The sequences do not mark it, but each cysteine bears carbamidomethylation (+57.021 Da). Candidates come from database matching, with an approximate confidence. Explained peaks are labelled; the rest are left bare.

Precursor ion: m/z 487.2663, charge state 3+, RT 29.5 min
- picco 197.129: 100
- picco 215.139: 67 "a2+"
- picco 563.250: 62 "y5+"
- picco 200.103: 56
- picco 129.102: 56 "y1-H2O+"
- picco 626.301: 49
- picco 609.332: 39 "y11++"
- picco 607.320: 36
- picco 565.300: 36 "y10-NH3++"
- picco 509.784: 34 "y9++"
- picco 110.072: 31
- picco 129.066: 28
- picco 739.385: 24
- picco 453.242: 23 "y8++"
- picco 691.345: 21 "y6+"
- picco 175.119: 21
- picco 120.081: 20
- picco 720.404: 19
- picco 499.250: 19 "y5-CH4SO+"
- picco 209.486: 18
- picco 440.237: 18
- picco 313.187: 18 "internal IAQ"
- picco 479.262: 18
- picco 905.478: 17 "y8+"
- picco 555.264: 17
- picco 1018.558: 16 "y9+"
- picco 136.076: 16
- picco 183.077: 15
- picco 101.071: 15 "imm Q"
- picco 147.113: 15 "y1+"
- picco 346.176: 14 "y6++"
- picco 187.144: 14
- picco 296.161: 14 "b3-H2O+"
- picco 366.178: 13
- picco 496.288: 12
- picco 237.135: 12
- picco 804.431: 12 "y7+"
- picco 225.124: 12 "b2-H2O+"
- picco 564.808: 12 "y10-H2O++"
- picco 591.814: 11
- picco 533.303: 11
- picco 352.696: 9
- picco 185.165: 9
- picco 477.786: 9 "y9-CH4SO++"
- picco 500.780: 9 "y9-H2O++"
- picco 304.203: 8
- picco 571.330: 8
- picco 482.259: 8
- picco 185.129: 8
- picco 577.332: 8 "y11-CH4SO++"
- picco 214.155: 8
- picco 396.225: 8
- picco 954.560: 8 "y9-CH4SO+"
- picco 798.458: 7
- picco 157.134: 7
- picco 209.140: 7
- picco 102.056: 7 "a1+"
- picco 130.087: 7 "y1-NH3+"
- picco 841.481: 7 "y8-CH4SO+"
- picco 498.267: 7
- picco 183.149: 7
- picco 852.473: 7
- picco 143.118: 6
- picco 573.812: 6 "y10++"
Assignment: EIAQLTIKPGM[Oxidation]DK (95%)
Mods: oxidation on M11
Chemical formula: C63H110N16O21S
Mass error: +1.3 ppm
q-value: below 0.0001
Protein: Antibiotic biosynthesis monooxygenase (H16_B1121, Q0K262)
Organism: Cupriavidus necator
Observed mass: 1458.777 Da
Order not fixed by the main ion series: E1-I2, P9-D12
Likely interfering peptide: HVEIQILADQHR (3+), giving y1+ 175.119, b2+ 237.135, b3+ 366.178, y3+ 440.237, b4+ 479.262, y4+ 555.264, b5+ 607.320, y5+ 626.301, b6+ 720.404, y6+ 739.385, y7+ 852.473

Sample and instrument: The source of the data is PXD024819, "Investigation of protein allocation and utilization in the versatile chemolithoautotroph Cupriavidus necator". The sample under study is from Cupriavidus necator H16. Bead-beating lysis in urea/TEAB, DTT reduction, chloroacetamide alkylation, Lys-C and trypsin digestion, SPE cleanup; nanoLC C18 (50 cm) 90 min gradient on Q Exactive HF, data-dependent top-8 acquisition, label-free. Sample conditions: strain: H16 (DSM 428); genome: GCA_000009285.2; material: whole cells; setting: chemostat steady state; medium: minimal medium, ammonium limitation (fructose carbon source); dilution rate: 0.20 per hour. Protease used: trypsin. Instrument and fragmentation method: Q Exactive HF, HCD.